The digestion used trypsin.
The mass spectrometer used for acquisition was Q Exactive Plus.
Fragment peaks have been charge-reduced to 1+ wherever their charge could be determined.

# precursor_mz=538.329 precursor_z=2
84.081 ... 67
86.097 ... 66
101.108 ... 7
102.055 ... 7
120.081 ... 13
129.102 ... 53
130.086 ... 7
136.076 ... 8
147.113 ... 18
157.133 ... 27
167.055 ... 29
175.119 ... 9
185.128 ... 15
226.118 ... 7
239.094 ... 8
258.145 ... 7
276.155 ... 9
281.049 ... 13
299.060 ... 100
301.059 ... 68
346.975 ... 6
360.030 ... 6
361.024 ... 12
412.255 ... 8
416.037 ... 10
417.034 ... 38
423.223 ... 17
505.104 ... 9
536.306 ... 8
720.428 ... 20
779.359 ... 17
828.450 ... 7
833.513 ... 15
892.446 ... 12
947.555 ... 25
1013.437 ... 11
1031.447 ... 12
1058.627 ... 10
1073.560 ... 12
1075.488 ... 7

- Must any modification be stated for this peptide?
  None to report.

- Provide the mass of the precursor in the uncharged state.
  First m/z − 1.00728, then × 2: 1074.643 Da.

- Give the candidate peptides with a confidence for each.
  - KNIALIFEK (prob. 99%)

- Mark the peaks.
  84.081,imm K-NH3
86.097,imm L/I
101.108,a1
102.055,imm E
120.081,imm F
129.102,y1-H2O
130.086,y1-NH3
147.113,y1
226.118,b2-NH3
258.145,y2-H2O
276.155,y2
412.255,NIAL internal
423.223,y3
536.306,y4
720.428,y6
833.513,y7
947.555,y8

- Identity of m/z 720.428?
  m/z 720.428 is due to y6, that is, the last 6 residues (ALIFEK), charge 1+.